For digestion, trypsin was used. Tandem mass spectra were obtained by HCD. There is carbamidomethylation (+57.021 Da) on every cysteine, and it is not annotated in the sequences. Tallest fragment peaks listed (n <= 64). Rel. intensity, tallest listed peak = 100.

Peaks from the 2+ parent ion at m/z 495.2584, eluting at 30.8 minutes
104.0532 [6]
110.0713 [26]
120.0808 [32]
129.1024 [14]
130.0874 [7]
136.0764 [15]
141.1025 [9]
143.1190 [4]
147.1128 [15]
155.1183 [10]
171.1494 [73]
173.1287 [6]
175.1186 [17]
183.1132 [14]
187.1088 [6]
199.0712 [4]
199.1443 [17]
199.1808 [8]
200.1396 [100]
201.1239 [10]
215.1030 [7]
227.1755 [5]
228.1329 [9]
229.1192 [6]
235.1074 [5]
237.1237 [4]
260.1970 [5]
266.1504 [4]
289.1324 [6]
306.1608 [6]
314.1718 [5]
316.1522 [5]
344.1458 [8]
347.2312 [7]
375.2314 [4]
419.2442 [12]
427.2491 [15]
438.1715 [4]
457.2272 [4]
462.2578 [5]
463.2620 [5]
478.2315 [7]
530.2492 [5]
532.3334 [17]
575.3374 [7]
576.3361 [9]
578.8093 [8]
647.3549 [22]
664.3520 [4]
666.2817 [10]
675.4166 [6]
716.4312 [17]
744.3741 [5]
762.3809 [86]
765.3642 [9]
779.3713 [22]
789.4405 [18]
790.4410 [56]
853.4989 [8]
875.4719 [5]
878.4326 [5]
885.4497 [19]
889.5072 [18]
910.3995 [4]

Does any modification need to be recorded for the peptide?
No, none to report.

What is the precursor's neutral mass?
A neutral mass of 988.502 Da follows from (m/z − 1.00728) × 2.

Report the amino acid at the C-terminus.
Arginine [R].

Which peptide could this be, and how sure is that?
#1 NIDDILMR | confident, 99%

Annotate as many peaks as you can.
175.1186	y1
306.1608	y2
419.2442	y3
532.3334	y4
647.3549	y5
762.3809	y6
875.4719	y7
228.1329	b2
289.1324	y2-NH3
744.3741	y6-H2O
200.1396	a2
344.1458	internal-IDD
457.2272	internal-IDDI
104.0532	imm. M
Another precursor seems to contribute: VVDVLDSIK, 2+, precursor 494.29. Ions: y1 147.1128, b2 199.1443, y2 260.1970, b3 314.1718, y3 347.2312, y4 462.2578, y5 575.3374, y7 789.4405